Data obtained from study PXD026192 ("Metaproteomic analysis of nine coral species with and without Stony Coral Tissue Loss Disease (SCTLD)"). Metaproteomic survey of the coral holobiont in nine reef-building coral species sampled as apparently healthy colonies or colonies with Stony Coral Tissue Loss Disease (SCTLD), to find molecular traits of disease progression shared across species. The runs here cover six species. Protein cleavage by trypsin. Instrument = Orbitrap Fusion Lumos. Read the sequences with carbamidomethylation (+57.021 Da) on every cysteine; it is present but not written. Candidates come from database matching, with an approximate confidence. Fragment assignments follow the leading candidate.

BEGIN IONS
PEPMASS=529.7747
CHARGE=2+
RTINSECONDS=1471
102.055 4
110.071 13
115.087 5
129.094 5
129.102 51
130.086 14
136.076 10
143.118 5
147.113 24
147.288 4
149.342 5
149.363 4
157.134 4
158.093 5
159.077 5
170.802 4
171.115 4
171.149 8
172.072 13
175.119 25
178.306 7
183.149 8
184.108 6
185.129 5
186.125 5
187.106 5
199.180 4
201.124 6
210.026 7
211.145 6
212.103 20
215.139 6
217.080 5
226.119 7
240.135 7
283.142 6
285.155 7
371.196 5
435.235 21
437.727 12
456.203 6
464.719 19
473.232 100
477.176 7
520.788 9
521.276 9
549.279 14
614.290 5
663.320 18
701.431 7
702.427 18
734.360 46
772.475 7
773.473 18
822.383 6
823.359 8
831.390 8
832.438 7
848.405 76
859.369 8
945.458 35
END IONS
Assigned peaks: 175.12 y1; 435.24 y3; 549.28 y4; 663.32 y5; 734.36 y6; 848.41 y7; 945.46 y8; 473.23 y8 2+; 211.15 b2; 158.09 y1-NH3; 464.72 y8-NH3 2+; 183.15 a2; 184.11 internal-PN-CO; 212.10 internal-PN; 283.14 internal-PNA; 136.08 Imm-Y
Suggested sequence: IPNANNPYR (very high)
Modified residues: none; Backbone bonds with an ion: 7 of 8; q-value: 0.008; Measured neutral mass: 1057.535 Da; Stretches of unproven order: P7-Y8